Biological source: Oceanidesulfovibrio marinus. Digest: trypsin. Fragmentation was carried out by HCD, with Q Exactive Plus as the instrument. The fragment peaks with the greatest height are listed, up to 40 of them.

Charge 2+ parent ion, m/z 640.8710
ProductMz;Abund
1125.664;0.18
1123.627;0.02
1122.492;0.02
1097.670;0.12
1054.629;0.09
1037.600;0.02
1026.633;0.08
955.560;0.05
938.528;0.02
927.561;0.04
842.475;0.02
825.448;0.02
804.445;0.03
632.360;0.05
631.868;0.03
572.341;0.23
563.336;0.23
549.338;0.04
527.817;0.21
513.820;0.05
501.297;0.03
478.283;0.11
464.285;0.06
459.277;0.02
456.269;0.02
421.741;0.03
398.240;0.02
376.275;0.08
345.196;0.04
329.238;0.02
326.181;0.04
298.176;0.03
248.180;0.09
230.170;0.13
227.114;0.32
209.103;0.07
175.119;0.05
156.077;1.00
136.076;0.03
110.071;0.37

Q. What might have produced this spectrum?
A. (tmt)-DRPLMIVAH (prob. 99%)

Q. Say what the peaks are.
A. 156.08: y1, 110.07: immonium H, 227.11: y2, 563.34: b8²⁺, 527.82: b7²⁺, 1125.66: b8, 230.17: cleaved tag, 1097.67: a8, 478.28: b6²⁺, 1054.63: b7, 1026.63: a7, 209.10: y2-H2O, 632.36: precursor-NH3²⁺, 955.56: b6, 927.56: a6, 345.20: b1, 326.18: y3, 631.87: precursor-H2O²⁺, 421.74: b5²⁺, 501.30: b2, 938.53: b6-NH3, 825.45: b5-NH3, 842.48: b5, 1037.60: b7-NH3

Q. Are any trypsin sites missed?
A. Zero.

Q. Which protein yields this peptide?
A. Transketolase (E8L03_20690, A0ABX6NNI3), residues 236 to 244 (not unique: other genes encoding it, 1).

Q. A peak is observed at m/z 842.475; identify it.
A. The m/z 842.475 peak is b5, meaning the first 5 residues (DRPLM), charge 1+.